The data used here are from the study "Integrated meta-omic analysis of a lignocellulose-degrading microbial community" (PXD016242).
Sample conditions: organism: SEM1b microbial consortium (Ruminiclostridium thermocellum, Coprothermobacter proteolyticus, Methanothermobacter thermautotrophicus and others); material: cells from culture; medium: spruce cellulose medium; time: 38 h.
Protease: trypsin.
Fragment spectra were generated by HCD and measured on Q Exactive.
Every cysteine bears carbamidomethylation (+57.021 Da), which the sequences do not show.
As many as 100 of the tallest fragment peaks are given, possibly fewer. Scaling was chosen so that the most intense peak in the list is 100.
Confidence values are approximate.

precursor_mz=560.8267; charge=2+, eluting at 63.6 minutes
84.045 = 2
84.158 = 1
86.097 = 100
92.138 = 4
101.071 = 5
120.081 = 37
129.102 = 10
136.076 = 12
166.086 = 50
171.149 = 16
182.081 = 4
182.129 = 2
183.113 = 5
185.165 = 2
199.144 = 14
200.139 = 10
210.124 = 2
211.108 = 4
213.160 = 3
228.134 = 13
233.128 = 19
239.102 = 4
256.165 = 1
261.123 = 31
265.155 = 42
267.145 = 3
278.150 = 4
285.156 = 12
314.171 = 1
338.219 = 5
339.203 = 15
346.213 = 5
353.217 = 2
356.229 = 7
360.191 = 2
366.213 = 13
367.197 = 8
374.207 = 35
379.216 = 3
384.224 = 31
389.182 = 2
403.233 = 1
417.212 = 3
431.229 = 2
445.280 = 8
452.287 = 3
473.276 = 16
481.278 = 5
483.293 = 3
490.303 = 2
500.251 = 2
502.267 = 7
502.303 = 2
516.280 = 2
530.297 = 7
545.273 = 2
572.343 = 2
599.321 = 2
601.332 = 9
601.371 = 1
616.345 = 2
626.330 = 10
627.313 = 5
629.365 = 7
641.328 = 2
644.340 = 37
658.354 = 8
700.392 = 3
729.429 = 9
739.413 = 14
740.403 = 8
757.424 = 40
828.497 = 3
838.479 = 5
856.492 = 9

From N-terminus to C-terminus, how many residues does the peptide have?
10 residues long.

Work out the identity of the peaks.
166.086: y1 +F, 265.155: y2 +V, 228.134: b2 +QV, 285.156: b3 +G, 384.224: b4 +V, 481.278: b5 +P, 644.340: b6 +Y, 757.424: b7 +I, 856.492: b8 +V, 346.213: y3-18, 210.124: b2-18, 211.108: b2-17, 267.145: b3-18, 366.213: b4-18, 367.197: b4-17, 626.330: b6-18, 627.313: b6-17, 739.413: b7-18, 740.403: b7-17, 838.479: b8-18, 101.071: a1, 200.139: a2, 356.229: a4, 616.345: a6, 729.429: a7, 828.497: a8, 171.149: int. VV-28, 185.165: int. IV-28, 199.144: int. VV, 213.160: int. IV, 233.128: int. PY-28, 256.165: int. VGV, 261.123: int. PY, 353.217: int. VGVP, 360.191: int. VPY, 374.207: int. PYI, 417.212: int. GVPY, 473.276: int. VPYI, 572.343: int. PYIVV, 84.045: immonium Q-17, 86.097: immonium L/I, 120.081: immonium F, 136.076: immonium Y

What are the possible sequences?
QVGVPYIVVF [confident]

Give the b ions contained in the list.
b2, b3, b4, b5, b6, b7 and b8.

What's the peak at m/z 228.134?
m/z 228.134, ion b2, the first 2 residues (QV), charge 1+.